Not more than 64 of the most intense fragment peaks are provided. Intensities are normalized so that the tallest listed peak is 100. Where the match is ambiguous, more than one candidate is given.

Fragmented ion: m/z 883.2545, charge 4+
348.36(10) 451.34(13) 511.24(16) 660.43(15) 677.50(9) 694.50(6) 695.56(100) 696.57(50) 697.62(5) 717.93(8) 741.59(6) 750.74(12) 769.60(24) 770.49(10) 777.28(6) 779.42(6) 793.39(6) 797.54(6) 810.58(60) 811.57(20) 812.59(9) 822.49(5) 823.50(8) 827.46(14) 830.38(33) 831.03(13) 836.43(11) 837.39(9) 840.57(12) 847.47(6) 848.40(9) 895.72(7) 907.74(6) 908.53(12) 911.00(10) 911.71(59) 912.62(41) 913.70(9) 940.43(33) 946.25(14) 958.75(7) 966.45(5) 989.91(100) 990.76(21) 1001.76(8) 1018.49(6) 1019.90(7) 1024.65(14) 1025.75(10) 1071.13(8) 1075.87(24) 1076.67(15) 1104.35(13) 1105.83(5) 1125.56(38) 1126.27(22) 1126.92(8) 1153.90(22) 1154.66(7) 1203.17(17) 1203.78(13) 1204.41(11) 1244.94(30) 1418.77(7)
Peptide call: [iTRAQ8plex]-C[Carbamidomethyl]IVVEEGK[iTRAQ8plex]EILVGDVGVTITDPFK[iTRAQ8plex]
Conf.: 99%
Next best: n/a
PTMs: an iTRAQ 8-plex tag on the N-terminus, carbamidomethylation on C1, an iTRAQ 8-plex tag on K8 and an iTRAQ 8-plex tag on K24
Monoisotopic mass: 3528.9881 Da
Share of listed intensity explained: 59%
Bond coverage: 12 of 23
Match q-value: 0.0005
Precursor neutral mass: 3528.989 Da
Residues the ladder does not order: C1-V3, V4-L11, V15-G16, P22-F23
Labelled peaks: 348.36 y3 2+, 451.34 y1, 677.50 b3, 695.56 y3, 696.57 y3 isotope, 777.28 y12 2+, 810.58 y4, 811.57 y4 isotope, 911.71 y5, 912.62 y5 isotope, 940.43 b11 2+, 989.91 b12 2+, 1018.49 b13 2+, 1024.65 y6, 1025.75 y6 isotope, 1075.87 b14 2+, 1125.56 y7 or b15 2+, 1153.90 b16 2+, 1203.17 b17 2+, 1244.94 b18-H2O 2+

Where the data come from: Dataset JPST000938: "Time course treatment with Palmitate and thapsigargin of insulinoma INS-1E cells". Organism of origin: Rattus rattus. Experimental condition: material: INS-1E insulinoma cells; strain: INS-1E. Protein digestion was performed with trypsin. The measurements used LTQ Orbitrap Velos as the mass spectrometer and CID for fragmentation. Low-resolution MS/MS; allow 0.5 m/z on fragment masses.